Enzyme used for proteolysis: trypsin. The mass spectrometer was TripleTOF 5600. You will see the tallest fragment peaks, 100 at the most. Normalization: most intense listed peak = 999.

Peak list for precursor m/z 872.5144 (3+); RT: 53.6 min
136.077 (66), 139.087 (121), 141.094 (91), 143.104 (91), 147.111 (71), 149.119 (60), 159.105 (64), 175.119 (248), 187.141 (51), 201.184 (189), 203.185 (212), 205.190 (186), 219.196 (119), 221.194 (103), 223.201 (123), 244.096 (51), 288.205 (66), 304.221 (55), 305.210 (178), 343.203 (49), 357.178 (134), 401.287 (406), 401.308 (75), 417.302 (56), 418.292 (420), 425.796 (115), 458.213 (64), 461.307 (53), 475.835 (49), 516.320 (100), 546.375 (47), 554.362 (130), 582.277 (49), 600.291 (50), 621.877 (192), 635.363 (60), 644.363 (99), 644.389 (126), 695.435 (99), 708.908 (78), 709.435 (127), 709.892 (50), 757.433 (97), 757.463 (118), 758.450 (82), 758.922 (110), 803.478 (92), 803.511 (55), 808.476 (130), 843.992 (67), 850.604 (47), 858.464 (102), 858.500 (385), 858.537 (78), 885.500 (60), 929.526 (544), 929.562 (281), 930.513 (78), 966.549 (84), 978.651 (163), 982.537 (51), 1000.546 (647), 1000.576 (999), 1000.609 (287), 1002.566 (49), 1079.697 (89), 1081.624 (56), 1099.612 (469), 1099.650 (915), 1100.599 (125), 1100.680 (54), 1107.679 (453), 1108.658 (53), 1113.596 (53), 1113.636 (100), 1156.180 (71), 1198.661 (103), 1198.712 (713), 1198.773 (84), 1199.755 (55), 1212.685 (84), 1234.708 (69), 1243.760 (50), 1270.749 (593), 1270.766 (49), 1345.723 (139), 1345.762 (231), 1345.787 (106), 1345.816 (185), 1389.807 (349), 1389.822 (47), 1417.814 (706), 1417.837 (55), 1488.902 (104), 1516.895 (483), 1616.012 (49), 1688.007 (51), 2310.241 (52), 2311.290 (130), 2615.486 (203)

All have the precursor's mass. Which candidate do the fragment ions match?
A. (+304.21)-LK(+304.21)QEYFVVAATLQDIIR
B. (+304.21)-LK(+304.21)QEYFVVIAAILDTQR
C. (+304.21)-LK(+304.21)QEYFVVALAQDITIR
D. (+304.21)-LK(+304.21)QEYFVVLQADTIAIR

Result: A, (+304.21)-LK(+304.21)QEYFVVAATLQDIIR. Series b and y, matched ions: 24 for A, 16 for B, 19 for C and 17 for D.

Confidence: 99%
Ion assignments: {"175.119": "y1 +R", "288.205": "y2 +I", "401.287": "y3 +I", "516.320": "y4 +D", "644.363": "y5 +Q", "757.463": "y6 +L", "858.500": "y7 +T", "929.526": "y8 +A", "1000.576": "y9 +A", "1099.650": "y10 +V", "1198.712": "y11 +V", "1345.787": "y12 +F", "1099.612": "y16++", "418.292": "b1 +(+304.21)-L", "850.604": "b2 +K(+304.21)", "425.796": "b2++", "978.651": "b3 +Q", "1107.679": "b4 +E", "554.362": "b4++", "1270.766": "b5 +Y", "1417.837": "b6 +F", "1516.895": "b7 +V", "808.476": "b8++ +V", "843.992": "b9++ +A", "1081.624": "y10-H2O", "2311.290": "b15-NH3", "1156.180": "b15-NH3++", "1212.685": "b16-NH3++", "1079.697": "a4", "1488.902": "a7", "357.178": "internal LQD", "136.077": "imm(Y)", "305.210": "cleaved tag"}